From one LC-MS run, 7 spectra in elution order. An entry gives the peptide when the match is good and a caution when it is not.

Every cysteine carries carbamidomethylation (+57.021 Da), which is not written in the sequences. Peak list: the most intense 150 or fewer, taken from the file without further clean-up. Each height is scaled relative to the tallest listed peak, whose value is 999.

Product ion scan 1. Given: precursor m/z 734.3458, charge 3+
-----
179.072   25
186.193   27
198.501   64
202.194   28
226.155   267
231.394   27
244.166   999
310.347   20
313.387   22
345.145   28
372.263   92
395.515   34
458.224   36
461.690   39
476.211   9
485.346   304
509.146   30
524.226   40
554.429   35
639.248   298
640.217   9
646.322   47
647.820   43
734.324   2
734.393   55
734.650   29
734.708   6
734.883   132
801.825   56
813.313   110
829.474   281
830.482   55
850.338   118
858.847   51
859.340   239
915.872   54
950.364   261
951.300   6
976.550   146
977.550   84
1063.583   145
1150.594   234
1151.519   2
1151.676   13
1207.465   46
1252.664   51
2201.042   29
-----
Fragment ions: 244.17 [y2 +PK], 372.26 [y3 +K], 485.35 [y4 +I], 829.47 [y8], 976.55 [y9 +F], 1063.58 [y10 +S], 1150.59 [y11 +S], 524.23 [b4], 639.25 [b5 +D], 813.31 [b7 +SS], 950.36 [b8 +H], 858.85 [b16^2], 226.16 [y2-H2O], 1207.47 [b11-H2O], 850.34 [b16-NH3^2], 830.48 [y8 iso1], 977.55 [y9 iso1]
Likeliest peptide: DDRHDSSHTSSFGTADIKPK, 0.99
Mods: none | Chemical formula: C91H141N29O35 | Monoisotopic mass: 2200.0145 Da | Backbone bonds with an ion: 11 of 19 | Protein: Uncharacterized protein (SMACR_05340, A0A8S8ZSR6) | Location: 179-198 | Taxon: Sordaria macrospora

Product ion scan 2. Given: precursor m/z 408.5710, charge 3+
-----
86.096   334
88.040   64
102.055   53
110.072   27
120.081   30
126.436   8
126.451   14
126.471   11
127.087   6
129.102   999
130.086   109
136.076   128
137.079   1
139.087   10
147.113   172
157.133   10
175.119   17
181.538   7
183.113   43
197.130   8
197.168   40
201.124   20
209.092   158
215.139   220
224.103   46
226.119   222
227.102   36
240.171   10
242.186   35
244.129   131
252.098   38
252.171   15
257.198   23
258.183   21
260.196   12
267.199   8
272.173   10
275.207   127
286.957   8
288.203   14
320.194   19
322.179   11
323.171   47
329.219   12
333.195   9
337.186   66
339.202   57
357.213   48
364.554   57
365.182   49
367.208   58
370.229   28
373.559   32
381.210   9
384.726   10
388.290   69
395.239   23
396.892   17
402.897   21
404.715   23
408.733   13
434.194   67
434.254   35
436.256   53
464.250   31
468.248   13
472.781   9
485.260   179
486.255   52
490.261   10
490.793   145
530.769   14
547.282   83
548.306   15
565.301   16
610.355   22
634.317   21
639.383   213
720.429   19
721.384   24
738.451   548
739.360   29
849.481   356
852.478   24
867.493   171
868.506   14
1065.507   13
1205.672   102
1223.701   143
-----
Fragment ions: 147.11 [y1 +K], 275.21 [y2 +K], 388.29 [y3 +I], 639.38 [y6 +N[Ammonia-loss]GP], 320.19 [y6^2], 738.45 [y7 +V], 867.49 [y8 +E], 434.25 [y8^2], 490.79 [y9^2 +L], 370.23 [y10^3 +K], 244.13 [b2 +DK], 357.21 [b3 +L], 486.26 [b4 +E], 739.36 [b7 +VN[Ammonia-loss]G], 129.10 [y1-H2O], 130.09 [y1-NH3], 257.20 [y2-H2O], 258.18 [y2-NH3], 849.48 [y8-H2O], 226.12 [b2-H2O], 227.10 [b2-NH3], 339.20 [b3-H2O], 468.25 [b4-H2O], 88.04 [a1], 329.22 [a3], 402.90 [precursor-NH3^3], 1223.70 [precursor], 242.19 [int(KL)], 252.10 [int(N[Ammonia-loss]GP)], 365.18 [int(N[Ammonia-loss]GPI)], 86.10 [imm(L/I)], 102.06 [imm(E)]
Likeliest peptide: DKLEVN[Ammonia-loss]GPIKK, 0.70 or anything else, 0.30

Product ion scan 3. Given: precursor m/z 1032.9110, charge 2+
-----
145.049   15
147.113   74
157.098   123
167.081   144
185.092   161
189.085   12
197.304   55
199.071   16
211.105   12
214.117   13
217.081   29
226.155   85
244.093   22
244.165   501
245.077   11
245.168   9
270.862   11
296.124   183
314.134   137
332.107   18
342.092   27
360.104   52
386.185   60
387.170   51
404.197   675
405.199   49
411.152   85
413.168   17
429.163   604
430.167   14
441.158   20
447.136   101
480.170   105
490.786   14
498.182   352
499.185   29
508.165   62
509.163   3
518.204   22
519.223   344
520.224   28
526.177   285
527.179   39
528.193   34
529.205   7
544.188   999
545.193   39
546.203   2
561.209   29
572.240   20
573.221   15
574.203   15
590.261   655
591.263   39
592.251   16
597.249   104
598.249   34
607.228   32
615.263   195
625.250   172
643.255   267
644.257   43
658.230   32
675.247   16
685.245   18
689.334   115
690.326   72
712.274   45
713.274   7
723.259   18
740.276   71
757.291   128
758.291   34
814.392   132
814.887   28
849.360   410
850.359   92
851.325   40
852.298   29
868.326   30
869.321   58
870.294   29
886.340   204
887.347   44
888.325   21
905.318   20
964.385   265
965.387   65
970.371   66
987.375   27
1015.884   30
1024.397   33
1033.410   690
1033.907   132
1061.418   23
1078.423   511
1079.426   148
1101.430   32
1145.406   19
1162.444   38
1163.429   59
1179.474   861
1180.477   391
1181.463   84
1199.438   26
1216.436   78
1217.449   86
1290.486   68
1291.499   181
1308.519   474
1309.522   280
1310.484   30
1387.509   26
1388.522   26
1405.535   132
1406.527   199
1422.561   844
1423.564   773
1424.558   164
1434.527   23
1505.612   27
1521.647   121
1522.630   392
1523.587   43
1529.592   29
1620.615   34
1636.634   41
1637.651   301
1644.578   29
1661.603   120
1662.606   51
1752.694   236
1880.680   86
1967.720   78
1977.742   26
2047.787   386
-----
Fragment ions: 147.11 [y1 +K], 244.17 [y2 +P], 404.20 [y3 +C], 519.22 [y4 +D], 590.26 [y5 +A], 689.33 [y6 +V], 849.36 [y7 +C], 964.39 [y8 +D], 1078.42 [y9 +N], 1179.47 [y10 +T], 1308.52 [y11 +E], 1422.56 [y12 +N], 1521.65 [y13 +V], 185.09 [b2 +PS], 314.13 [b3 +E], 429.16 [b4 +D], 544.19 [b5 +D], 643.26 [b6 +V], 757.29 [b7 +N], 886.34 [b8 +E], 1101.43 [b10 +TN], 1661.60 [b15], 226.16 [y2-H2O], 386.19 [y3-H2O], 387.17 [y3-NH3], 1162.44 [y10-NH3], 1291.50 [y11-NH3], 1405.54 [y12-NH3], 167.08 [b2-H2O], 296.12 [b3-H2O], 411.15 [b4-H2O], 526.18 [b5-H2O], 625.25 [b6-H2O], 740.28 [b7-NH3], 868.33 [b8-H2O], 869.32 [b8-NH3], 970.37 [b9-NH3], 1199.44 [b11-NH3], 1644.58 [b15-NH3], 157.10 [a2], 615.26 [a6], 1024.40 [precursor-NH3^2], 189.09 [int(SE-CO)], 199.07 [int(SE-H2O)], 214.12 [int(VN)], 217.08 [int(SE)], 244.09 [int(NE)], 245.08 [int(ED)], 332.11 [int(SED)], 342.09 [int(EDD-H2O)], 360.10 [int(EDD)], 447.14 [int(SEDD)], 245.17 [y2 iso1], 405.20 [y3 iso1], 430.17 [b4 iso1], 520.22 [y4 iso1], 527.18 [b5-H2O iso1], 545.19 [b5 iso1], 591.26 [y5 iso1], 644.26 [b6 iso1], 758.29 [b7 iso1], 850.36 [y7 iso1], 887.35 [b8 iso1], 965.39 [y8 iso1], 1079.43 [y9 iso1], 1180.48 [y10 iso1], 1309.52 [y11 iso1], 1406.53 [y12-NH3 iso1], 1423.56 [y12 iso1], 1424.56 [y12 iso2], 1662.61 [b15 iso1]
Likeliest peptide: PSEDDVNETNDCVADCPK, 0.99
Mods: only the fixed ones | Chemical formula: C80H125N23O37S2 | Monoisotopic mass: 2063.8048 Da | Backbone bonds with an ion: 16 of 17 | Protein: Uncharacterized protein (SMACR_04854, A0A8S9A155) | Location: 60-77 | Taxon: Sordaria macrospora

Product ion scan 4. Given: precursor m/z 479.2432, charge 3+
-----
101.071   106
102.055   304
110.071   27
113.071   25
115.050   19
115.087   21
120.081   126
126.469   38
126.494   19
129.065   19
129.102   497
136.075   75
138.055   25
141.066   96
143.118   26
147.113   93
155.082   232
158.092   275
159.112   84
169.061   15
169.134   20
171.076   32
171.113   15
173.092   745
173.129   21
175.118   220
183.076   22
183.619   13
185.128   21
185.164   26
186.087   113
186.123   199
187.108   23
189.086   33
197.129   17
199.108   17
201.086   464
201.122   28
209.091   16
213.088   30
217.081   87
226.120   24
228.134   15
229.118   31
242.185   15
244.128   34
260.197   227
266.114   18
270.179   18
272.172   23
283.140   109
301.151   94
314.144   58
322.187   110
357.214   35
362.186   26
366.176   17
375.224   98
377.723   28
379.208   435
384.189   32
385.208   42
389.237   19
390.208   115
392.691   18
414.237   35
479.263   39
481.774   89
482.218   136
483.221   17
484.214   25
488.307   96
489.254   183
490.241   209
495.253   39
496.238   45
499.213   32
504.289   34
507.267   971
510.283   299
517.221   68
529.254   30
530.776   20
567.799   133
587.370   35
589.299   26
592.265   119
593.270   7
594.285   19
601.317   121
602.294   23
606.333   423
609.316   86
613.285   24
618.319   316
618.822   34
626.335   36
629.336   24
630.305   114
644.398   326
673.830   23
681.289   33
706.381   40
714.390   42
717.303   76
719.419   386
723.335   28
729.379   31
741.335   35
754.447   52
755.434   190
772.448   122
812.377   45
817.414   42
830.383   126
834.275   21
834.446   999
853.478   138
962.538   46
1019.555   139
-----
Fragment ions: 175.12 [y1 +R], 322.19 [y2 +F], 379.21 [y3 +G], 507.27 [y4 +Q], 606.33 [y5 +V], 719.42 [y6 +L], 834.45 [y7 +D], 962.54 [y8 +K], 481.77 [y8^2], 1019.56 [y9 +G], 510.28 [y9^2], 567.80 [y10^2 +D], 618.32 [y11^2 +T], 201.09 [b2 +AE], 717.30 [b7], 830.38 [b8 +L], 529.25 [b10^2 +VQ], 158.09 [y1-NH3], 362.19 [y3-NH3], 489.25 [y4-H2O], 490.24 [y4-NH3], 817.41 [y7-NH3], 609.32 [y11-H2O^2], 673.83 [y12-H2O^2], 183.08 [b2-H2O], 812.38 [b8-H2O], 173.09 [a2], 186.09 [int(QG)], 186.12 [int(GK)], 189.09 [int(TD-CO)], 201.12 [int(DL-CO)], 217.08 [int(TD)], 228.13 [int(VQ)], 229.12 [int(DL)], 244.13 [int(KD)], 301.15 [int(DGK)], 357.21 [int(KDL)], 414.24 [int(GKDL)], 101.07 [imm(Q)], 102.06 [imm(E)], 120.08 [imm(F)], 618.82 [y11^2 iso1]
Likeliest peptide: AETDGKDLVQGFR, 0.99
Mods: none | Chemical formula: C61H98N18O22 | Monoisotopic mass: 1434.7103 Da | Backbone bonds with an ion: 11 of 12 | Protein: Large ribosomal subunit protein uL4 C-terminal domain-containing protein (SMACR_02606, A0A8S9A057) | Location: 213-225 | Taxon: Sordaria macrospora

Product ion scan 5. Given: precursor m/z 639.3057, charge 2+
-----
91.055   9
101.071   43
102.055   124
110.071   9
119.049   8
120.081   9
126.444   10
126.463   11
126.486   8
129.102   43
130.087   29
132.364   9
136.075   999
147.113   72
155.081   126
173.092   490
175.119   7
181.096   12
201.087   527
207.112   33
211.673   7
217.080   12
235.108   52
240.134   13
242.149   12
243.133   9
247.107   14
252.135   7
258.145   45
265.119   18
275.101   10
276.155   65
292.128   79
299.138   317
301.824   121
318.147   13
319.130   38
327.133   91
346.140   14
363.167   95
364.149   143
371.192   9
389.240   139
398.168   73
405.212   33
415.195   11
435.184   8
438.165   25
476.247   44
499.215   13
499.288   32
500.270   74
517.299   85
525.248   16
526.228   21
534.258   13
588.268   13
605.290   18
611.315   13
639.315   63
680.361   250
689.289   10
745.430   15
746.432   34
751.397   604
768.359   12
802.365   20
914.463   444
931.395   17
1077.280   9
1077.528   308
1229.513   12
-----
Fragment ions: 147.11 [y1 +K], 276.16 [y2 +E], 389.24 [y3 +L], 517.30 [y4 +Q], 680.36 [y5 +Y], 751.40 [y6 +A], 914.46 [y7 +Y], 1077.53 [y8 +Y], 201.09 [b2 +AE], 364.15 [b3 +Y], 129.10 [y1-H2O], 130.09 [y1-NH3], 258.15 [y2-H2O], 499.29 [y4-H2O], 500.27 [y4-NH3], 346.14 [b3-H2O], 173.09 [a2], 207.11 [int(YA-CO)], 235.11 [int(YA)], 242.15 [int(QL)], 243.13 [int(LE)], 292.13 [int(YQ)], 299.14 [int(YY-CO)], 327.13 [int(YY)], 363.17 [int(AYQ)], 371.19 [int(QLE)], 398.17 [int(YYA)], 405.21 [int(YQL)], 476.25 [int(AYQL)], 526.23 [int(YAYQ)], 534.26 [int(YQLE)], 101.07 [imm(Q)], 102.06 [imm(E)], 136.08 [imm(Y)]
Likeliest peptide: AEYYAYQLEK, 0.99
Mods: none | Chemical formula: C60H84N12O19 | Monoisotopic mass: 1276.5976 Da | Backbone bonds with an ion: 8 of 9 | Protein: Vacuolar proton pump subunit B (SMACR_06242, A0A8S8ZRD6) | Location: 257-266 | Taxon: Sordaria macrospora

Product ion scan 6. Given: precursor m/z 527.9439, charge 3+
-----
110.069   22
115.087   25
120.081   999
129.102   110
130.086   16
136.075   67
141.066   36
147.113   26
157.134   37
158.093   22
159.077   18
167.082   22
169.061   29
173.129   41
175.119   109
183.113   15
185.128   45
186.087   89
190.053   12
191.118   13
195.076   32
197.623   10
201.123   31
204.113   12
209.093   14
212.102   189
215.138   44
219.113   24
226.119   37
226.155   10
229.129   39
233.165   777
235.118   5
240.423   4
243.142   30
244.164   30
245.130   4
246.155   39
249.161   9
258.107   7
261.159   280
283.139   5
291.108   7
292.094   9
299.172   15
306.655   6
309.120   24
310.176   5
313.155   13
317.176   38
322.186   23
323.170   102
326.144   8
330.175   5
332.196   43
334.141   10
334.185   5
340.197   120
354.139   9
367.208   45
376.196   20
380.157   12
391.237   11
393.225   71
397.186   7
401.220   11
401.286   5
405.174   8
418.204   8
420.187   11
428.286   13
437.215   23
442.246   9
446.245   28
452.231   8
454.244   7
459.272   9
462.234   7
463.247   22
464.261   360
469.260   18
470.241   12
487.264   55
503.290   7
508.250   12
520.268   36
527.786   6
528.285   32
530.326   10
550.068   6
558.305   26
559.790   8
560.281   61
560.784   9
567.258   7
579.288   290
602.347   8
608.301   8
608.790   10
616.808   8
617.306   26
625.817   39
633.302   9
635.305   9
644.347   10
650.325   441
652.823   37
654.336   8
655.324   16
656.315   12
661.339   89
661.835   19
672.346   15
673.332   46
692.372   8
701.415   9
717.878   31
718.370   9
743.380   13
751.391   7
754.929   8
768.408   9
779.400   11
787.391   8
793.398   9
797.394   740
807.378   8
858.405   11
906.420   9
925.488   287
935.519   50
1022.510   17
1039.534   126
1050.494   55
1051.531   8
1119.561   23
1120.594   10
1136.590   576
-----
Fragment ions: 175.12 [y1 +R], 246.16 [y2 +A], 393.23 [y3 +F], 464.26 [y4 +A], 579.29 [y5 +D], 650.33 [y6 +A], 797.39 [y7 +F], 925.49 [y8 +K], 463.25 [y8^2], 1039.53 [y9 +N], 520.27 [y9^2], 1136.59 [y10 +P], 625.82 [y11^2 +N], 661.34 [y12^2 +A], 717.88 [y13^2 +L], 261.16 [b2 +FL], 332.20 [b3 +A], 559.79 [b10^2], 158.09 [y1-NH3], 229.13 [y2-NH3], 376.20 [y3-NH3], 633.30 [y6-NH3], 454.24 [y8-H2O^2], 1022.51 [y9-NH3], 1119.56 [y10-NH3], 560.28 [y10-NH3^2], 616.81 [y11-H2O^2], 617.31 [y11-NH3^2], 652.82 [y12-NH3^2], 768.41 [b7-NH3], 233.17 [a2], 157.13 [int(LA-CO)], 185.13 [int(LA)], 186.09 [int(AN)], 191.12 [int(FA-CO)], 212.10 [int(NP)], 219.11 [int(FA)], 258.11 [int(ADA)], 283.14 [int(ANP)], 299.17 [int(LAN)], 326.14 [int(NPN)], 334.14 [int(FAD)], 340.20 [int(PNK)], 405.17 [int(FADA)], 462.23 [int(KFAD)], 487.26 [int(PNKF)], 558.31 [int(PNKFA)], 673.33 [int(PNKFAD)], 120.08 [imm(F)], 560.78 [y10-NH3^2 iso1], 661.84 [y12^2 iso1]
Likeliest peptide: FLANPNKFADAFAR, 0.99
Mods: none | Chemical formula: C74H108N20O19 | Monoisotopic mass: 1580.8100 Da | Backbone bonds with an ion: 13 of 13 | Protein: Catalase-peroxidase (katG, A0A8S8ZXI8) | Location: 368-381 | Taxon: Sordaria macrospora

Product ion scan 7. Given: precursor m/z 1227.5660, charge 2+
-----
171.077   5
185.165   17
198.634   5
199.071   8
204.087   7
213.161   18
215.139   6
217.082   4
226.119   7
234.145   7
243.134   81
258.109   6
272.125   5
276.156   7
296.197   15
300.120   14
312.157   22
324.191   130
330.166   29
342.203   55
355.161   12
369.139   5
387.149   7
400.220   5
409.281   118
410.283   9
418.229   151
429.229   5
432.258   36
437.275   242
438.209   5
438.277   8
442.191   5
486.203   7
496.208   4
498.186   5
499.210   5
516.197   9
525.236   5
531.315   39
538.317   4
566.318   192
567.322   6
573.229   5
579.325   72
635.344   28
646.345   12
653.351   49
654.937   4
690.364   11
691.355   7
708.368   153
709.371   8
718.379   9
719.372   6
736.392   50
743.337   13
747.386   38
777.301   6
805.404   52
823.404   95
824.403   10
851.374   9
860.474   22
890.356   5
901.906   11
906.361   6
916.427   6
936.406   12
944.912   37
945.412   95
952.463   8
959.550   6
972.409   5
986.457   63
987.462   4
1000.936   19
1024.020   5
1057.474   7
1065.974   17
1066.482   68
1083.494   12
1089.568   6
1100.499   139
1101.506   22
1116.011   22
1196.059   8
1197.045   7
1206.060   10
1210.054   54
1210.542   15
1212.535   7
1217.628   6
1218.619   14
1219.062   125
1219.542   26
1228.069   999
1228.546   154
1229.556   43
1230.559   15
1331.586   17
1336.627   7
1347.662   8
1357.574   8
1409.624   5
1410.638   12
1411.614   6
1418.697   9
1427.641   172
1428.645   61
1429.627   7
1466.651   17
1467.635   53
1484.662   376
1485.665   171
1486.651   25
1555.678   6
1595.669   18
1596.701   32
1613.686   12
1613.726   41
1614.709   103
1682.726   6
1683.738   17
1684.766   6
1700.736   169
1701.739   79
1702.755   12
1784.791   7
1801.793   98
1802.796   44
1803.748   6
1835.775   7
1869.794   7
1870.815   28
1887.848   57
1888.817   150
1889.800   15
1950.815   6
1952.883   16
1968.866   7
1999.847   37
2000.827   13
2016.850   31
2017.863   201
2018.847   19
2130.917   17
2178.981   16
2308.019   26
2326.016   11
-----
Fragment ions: 276.16 [y2 +EK], 432.26 [y3 +R], 579.33 [y4 +F], 708.37 [y5 +E], 986.46 [y7 +YD], 1100.50 [y8 +N], 1427.64 [y11 +PTE], 1484.66 [y12 +G], 1700.74 [y14 +SE], 1801.79 [y15 +T], 1888.82 [y16 +S], 944.91 [y16^2], 2017.86 [y17 +E], 1065.97 [y18^2 +I], 324.19 [b3 +[Glu->pyro-Glu]-EIV], 437.28 [b4 +I], 566.32 [b5 +E], 653.35 [b6 +S], 2178.98 [b19], 2308.02 [b20 +E], 1409.62 [y11-H2O], 1466.65 [y12-H2O], 1467.64 [y12-NH3], 1682.73 [y14-H2O], 1870.82 [y16-H2O], 936.41 [y16-NH3^2], 1999.85 [y17-H2O], 635.34 [b6-H2O], 736.39 [b7-H2O], 952.46 [b9-H2O], 1336.63 [b13-H2O], 1614.71 [b15-NH3], 296.20 [a3], 409.28 [a4], 1219.06 [precursor-NH3^2], 185.17 [int(IV-CO)], 199.07 [int(ES-H2O)], 213.16 [int(IV)], 215.14 [int(IE-CO)], 217.08 [int(ES)], 243.13 [int(IE)], 312.16 [int(IES-H2O)], 330.17 [int(IES)], 342.20 [int(VIE)], 442.19 [int(PTEN)], 410.28 [a4 iso1], 438.28 [b4 iso1], 567.32 [b5 iso1], 709.37 [y5 iso1], 987.46 [y7 iso1], 1101.51 [y8 iso1], 1428.65 [y11 iso1], 1485.67 [y12 iso1], 1701.74 [y14 iso1], 1702.76 [y14 iso2], 1802.80 [y15 iso1]
Likeliest peptide: [Glu->pyro-Glu]-EIVIESTSEGPTENYDEFREK, 0.70 or anything else, 0.30

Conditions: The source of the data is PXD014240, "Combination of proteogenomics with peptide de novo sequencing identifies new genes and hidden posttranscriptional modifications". The sample material stems from Sordaria macrospora. Sample details: strain: R19027 (wild type); genotype: wild type; genome: PRJNA391581; material: mycelium; time: 7 days; medium: BMM liquid medium; method: trypsin digestion, pH 8. Proteolysis was carried out with trypsin.